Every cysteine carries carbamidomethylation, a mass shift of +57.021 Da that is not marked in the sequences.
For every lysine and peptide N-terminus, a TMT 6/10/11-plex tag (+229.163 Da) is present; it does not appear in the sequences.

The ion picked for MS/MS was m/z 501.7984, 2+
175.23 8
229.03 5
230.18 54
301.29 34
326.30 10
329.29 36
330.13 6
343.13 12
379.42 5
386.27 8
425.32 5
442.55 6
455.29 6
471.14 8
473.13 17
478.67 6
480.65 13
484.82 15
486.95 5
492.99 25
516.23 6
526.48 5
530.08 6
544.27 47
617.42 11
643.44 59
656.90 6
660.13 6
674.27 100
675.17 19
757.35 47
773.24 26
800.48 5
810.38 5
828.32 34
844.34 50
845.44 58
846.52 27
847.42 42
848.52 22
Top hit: VGSAVNAR (99%)
Elemental formula: C39[13C]4H76N13[15N]O13
Calculated mass: 1001.5821 Da
Bonds covered: 7 of 7
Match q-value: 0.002
Protein: RAD50-interacting protein 1 (Rint1, Q8BZ36)
Assigned peaks: {"175.23": "y1", "229.03": "y2-NH3", "230.18": "y4^2+", "301.29": "a1", "329.29": "b1", "343.13": "y3-NH3", "386.27": "b2", "455.29": "b3-H2O", "473.13": "b3", "492.99": "p-H2O^2+", "516.23": "a4", "526.48": "b4-H2O", "544.27": "b4", "617.42": "y6", "643.44": "b5", "674.27": "y7", "675.17": "y7 M+1", "757.35": "b6", "800.48": "a7", "810.38": "b7-H2O", "828.32": "b7"}

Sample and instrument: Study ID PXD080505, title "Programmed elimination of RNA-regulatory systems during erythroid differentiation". The study's record names Homo sapiens and Mus musculus. The enzyme used for digestion was trypsin. Fragmentation type: CID. Low-resolution MS/MS; allow 0.5 m/z on fragment masses.